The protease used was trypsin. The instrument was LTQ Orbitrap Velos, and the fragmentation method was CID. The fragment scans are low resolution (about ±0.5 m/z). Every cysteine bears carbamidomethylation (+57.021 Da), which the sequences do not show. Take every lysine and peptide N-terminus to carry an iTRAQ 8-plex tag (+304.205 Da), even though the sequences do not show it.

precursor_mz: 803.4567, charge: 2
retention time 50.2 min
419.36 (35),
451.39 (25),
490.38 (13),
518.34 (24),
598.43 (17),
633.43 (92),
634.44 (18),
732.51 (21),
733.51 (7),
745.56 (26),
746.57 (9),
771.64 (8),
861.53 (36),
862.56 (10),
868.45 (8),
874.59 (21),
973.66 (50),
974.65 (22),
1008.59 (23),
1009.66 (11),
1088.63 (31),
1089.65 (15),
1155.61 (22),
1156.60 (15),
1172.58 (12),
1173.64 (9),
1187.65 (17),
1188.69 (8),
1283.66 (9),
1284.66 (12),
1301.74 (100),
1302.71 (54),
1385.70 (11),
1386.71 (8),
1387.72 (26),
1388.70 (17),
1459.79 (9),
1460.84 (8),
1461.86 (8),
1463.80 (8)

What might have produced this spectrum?
NVDVEFFK - high

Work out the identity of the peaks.
b1 at 419.36, y1 at 451.39, a2 at 490.38, b2 at 518.34, y2 at 598.43, b3 at 633.43, b3 isotope at 634.44, b4 at 732.51, b4 isotope at 733.51, y3 at 745.56, y3 isotope at 746.57, b5 at 861.53, b5 isotope at 862.56, y4 at 874.59, y5 at 973.66, y5 isotope at 974.65, b6 at 1008.59, b6 isotope at 1009.66, y6 at 1088.63, y6 isotope at 1089.65, b7 at 1155.61, b7 isotope at 1156.60, y7 at 1187.65, y7 isotope at 1188.69

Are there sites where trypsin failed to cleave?
There are none.

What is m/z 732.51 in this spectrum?
m/z: 732.51 | Ion: b4 | Description: the first 4 residues (NVDV), charge 1+